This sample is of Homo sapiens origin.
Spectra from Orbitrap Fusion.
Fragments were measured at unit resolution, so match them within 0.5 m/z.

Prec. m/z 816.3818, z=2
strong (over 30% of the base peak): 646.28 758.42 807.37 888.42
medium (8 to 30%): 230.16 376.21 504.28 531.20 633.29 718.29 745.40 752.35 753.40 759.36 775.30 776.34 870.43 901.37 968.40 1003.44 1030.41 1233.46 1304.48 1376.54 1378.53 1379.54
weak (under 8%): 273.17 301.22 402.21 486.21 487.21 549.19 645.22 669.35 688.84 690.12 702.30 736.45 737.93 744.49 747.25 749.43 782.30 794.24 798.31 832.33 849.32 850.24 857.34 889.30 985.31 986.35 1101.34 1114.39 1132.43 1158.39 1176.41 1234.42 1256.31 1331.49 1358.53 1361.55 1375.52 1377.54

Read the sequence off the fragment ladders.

Neutral precursor mass: 1630.749 Da, from m/z 816.3818 at charge 2+.

y ladder, starting at 19.018 for water plus a proton, read from the C-terminus:
y1 376.21: +357.19 = K(+229.16)
y2 504.28: +128.07 = Q
y3 633.29: +129.01 = E
y5 857.34: +224.05 = maybe H + S; order not shown
y6 986.35: +129.01 = E
y7 1101.34: +114.99 = D
y9 1331.49: +230.15 = maybe D + D, or E + T, or M + V; order not shown
Remainder from the last y ion to MH+: 300.27 = A with the terminal +229.16

b-ion ladder, read starting at the N-terminus, from a single proton (1.007):
b1 301.22: +300.21 = A with the terminal +229.16
b2 402.21: +100.99 = T
b3 531.20: +128.99 = E
b4 646.28: +115.08 = D
b5 775.30: +129.02 = E
b6 832.33: +57.03 = G
b? 1256.31: +423.98 = residues not identified by this step
Taking water and the last b ion from MH+ leaves 357.44 = K(+229.16)

Between the cleavages of b 832.33 and y 633.29, by the precursor mass: 167.14 = residues not identified by this step

Together the steps give [+229.1629]-ATEDEG<gap 167.14>EQK[+229.1629], with each open stretch written as its mass.

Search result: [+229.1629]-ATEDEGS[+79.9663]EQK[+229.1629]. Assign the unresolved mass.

Gap 167.14 -> S[+79.9663] (166.998)
Total: 1630.749 Da calculated, 1630.749 Da from the precursor.

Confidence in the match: 99%
Ions assigned:
273.17: a1
301.22: b1
376.21: y1
402.21: b2
486.21: y2-H2O
487.21: y2-NH3
504.28: y2
531.20: b3
633.29: y3
646.28: b4
702.30: y4-H3PO4
775.30: b5
782.30: y4-H2O
807.37: precursor-H2O^2+
832.33: b6
857.34: y5
888.42: y6-H3PO4
889.30: y6-H3PO4 M+1
901.37: b7-H3PO4
968.40: y6-H2O
986.35: y6
1003.44: y7-H3PO4
1030.41: b8-H3PO4
1101.34: y7
1132.43: y8-H3PO4
1158.39: b9-H3PO4
1233.46: y9-H3PO4
1234.42: y9-H3PO4 M+1
1256.31: b9
1331.49: y9